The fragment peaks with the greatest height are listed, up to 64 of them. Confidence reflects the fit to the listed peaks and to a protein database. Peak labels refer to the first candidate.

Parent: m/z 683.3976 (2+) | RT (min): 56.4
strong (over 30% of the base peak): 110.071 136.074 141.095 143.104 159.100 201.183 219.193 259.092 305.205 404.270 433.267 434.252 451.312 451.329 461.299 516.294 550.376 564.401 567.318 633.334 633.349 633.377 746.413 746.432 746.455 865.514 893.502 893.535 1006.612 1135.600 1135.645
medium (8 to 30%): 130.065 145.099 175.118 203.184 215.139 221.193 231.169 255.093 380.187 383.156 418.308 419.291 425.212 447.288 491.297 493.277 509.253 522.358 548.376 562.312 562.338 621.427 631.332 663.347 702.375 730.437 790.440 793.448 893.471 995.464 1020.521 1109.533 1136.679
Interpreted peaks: 231.169 is y2 +LV, 433.267 is b1 +[iTRAQ8plex]-Q, 562.312 is b2 +E, 633.349 is b3 +A, 746.432 is b4 +L, 893.502 is b5 +F
Top hit: [iTRAQ8plex]-QEALFLELV (prob. 0.99)
Formula: C57[13C]7H104N13[15N]O18
Precursor mass error: -3.8 ppm
Intensity explained: 15%
Order not shown by the fragments: L6-E7, L8-V9

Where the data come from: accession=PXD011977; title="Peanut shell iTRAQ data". Organism: Arachis hypogaea. iTRAQ-labelled peptides pooled, fractionated by high-pH (pH 9.8) reversed-phase HPLC on a Prominence system, fractions analysed on a TripleTOF 5600. Sample details: run type: fraction series; material: shell; extract: high-pH reversed-phase peptide fraction; itraq channels: mixed treatment conditions. Enzyme used for proteolysis: trypsin. Instrument = TripleTOF 5600.